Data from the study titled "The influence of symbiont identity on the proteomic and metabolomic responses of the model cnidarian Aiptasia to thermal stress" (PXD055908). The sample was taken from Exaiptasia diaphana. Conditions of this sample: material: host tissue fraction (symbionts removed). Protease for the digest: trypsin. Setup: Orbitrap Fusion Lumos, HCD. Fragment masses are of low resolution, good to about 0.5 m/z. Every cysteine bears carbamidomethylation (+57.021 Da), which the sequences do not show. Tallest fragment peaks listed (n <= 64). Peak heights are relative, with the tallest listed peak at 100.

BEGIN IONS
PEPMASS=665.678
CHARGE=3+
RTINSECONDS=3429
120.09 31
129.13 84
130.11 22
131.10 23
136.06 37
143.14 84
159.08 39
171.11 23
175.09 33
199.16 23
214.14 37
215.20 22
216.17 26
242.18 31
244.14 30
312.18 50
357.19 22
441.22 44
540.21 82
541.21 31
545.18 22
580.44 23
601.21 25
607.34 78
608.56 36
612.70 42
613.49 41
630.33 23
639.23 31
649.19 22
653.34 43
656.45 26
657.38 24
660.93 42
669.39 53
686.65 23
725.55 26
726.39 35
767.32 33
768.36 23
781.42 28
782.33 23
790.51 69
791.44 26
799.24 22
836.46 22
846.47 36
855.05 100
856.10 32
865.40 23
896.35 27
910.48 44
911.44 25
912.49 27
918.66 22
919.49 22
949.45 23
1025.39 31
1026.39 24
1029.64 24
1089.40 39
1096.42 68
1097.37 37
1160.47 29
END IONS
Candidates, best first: {"ASQEEILKAEENIVEHR": "near certain"}
Theoretical neutral mass: 1994.0069 Da; Explained intensity: 41%; Bonds covered: 15 of 16; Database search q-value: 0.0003; Protein: Uncharacterized protein (A0A913XQA7)
Peak identities: 855.05 y(14)^2; 540.21 y(4); 790.51 y(13)^2; 1096.42 y(9); 669.39 y(11)^2; 312.18 y(2); 441.22 y(3); 653.34 y(5); 612.70 y(10)^2; 159.08 b(2); 1097.37 y(9)+i; 726.39 y(12)^2; 767.32 y(6); 175.09 y(1); 541.21 y(4)+i; 1025.39 y(8); 781.42 y(13)-H2O^2; 896.35 y(7); 1026.39 y(8)+i; 630.33 a(6); 131.10 a(2); 545.18 b(5)